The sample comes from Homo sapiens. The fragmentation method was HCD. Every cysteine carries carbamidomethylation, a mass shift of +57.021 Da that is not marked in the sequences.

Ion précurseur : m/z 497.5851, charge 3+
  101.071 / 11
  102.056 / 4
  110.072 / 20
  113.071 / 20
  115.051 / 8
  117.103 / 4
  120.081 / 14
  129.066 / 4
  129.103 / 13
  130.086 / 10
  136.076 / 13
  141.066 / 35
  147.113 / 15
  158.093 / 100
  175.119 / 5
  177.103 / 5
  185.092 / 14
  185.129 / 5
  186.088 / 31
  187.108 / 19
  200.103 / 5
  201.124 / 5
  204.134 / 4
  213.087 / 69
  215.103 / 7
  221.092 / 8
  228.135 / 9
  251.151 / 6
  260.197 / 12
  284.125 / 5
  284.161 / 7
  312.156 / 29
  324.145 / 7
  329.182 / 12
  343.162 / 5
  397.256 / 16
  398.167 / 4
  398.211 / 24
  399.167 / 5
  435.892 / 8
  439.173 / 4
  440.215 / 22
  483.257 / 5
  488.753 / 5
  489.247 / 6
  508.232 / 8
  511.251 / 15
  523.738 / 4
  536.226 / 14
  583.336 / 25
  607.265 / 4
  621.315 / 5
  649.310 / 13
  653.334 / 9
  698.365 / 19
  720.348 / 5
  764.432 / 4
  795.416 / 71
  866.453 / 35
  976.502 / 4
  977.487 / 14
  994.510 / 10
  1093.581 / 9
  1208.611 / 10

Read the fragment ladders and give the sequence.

The neutral mass of the precursor (m/z 497.5851, 3+) is 1489.733 Da.

y ladder (C-terminus first), start = water + proton (19.018):
y1 147.113: +128.095 = K
y2 260.197: +113.084 = L/I
y3 397.256: +137.059 = H
y4 583.336: +186.080 = W
y5 698.365: +115.029 = D
y6 795.416: +97.051 = P
y7 866.453: +71.037 = A
y8 994.510: +128.057 = Q
y9 1093.581: +99.071 = V
y10 1208.611: +115.030 = D
From the final y ion to the full peptide (MH+): 282.13 = a gap, left open

For the b series, read from the N-terminus and start from a proton (1.007):
b2 186.088: +185.081 = a gap (could be A + N, or G + Q, in either order)
b4 398.167: +212.079 = a gap (could be D + P, in either order)

The complement of y 1208.611 lies 97.05 from b 186.088: P

Combined: <gap 185.081>PDVQAPDWHLK. These steps give only the mass of each gap. L is written for L/I.

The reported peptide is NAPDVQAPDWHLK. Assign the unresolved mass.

NA weighs 185.080, for the gap of 185.081.
Whole peptide: calculated 1489.731 Da, measured 1489.733.

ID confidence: firm, 99%
Peak labels: 147.113 = y1+, 260.197 = y2+, 397.256 = y3+, 583.336 = y4+, 698.365 = y5+, 795.416 = y6+, 398.211 = y6++, 866.453 = y7+, 994.510 = y8+, 1093.581 = y9+, 1208.611 = y10+, 653.334 = y11++, 435.892 = y11+++, 186.088 = b2+, 398.167 = b4+, 129.103 = y1-H2O+, 130.086 = y1-NH3+, 976.502 = y8-H2O+, 977.487 = y8-NH3+, 488.753 = y8-H2O++, 489.247 = y8-NH3++, 158.093 = a2+, 185.092 = internal PD-CO, 187.108 = internal DV-CO, 200.103 = internal QA, 213.087 = internal PD, 215.103 = internal DV, 228.135 = internal VQ, 251.151 = internal HL, 284.125 = internal APD, 312.156 = internal PDV, 324.145 = internal WH, 343.162 = internal DVQ, 399.167 = internal PDW, 439.173 = internal DWH, 440.215 = internal PDVQ, 511.251 = internal PDVQA, 536.226 = internal PDWH, 649.310 = internal PDWHL, 101.071 = immonium Q, 110.072 = immonium H